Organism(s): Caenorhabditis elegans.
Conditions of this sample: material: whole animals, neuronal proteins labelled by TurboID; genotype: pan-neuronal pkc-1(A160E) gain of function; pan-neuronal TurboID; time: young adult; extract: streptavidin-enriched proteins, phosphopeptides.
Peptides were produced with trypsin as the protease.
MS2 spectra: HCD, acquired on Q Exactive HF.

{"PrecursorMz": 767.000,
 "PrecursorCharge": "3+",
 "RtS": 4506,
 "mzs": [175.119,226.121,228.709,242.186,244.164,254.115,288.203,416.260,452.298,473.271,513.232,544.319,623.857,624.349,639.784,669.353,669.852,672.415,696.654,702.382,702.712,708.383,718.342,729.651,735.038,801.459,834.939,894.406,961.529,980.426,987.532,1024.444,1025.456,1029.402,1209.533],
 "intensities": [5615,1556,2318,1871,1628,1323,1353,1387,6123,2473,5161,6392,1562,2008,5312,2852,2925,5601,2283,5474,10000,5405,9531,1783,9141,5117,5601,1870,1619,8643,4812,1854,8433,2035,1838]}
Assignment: IKGDDDS(+79.97)ENEEWEKQQIR 0.99
PTMs: phosphorylation on S7
Chemical formula: C92H144N27O40P
Calculated mass: 2297.9801 Da
Share of listed intensity explained: 31%
Species: Caenorhabditis elegans
Measured neutral mass: 2297.978 Da
Assigned peaks: 175.119 = y(1)+, 288.203 = y(2)+, 416.260 = y(3)+, 544.319 = y(4)+, 672.415 = y(5)+, 801.459 = y(6)+, 987.532 = y(7)+, 1029.402 = y(16)++, 242.186 = b(2)+, 894.406 = y(14)-H3PO4++, 980.426 = y(16)-H3PO4++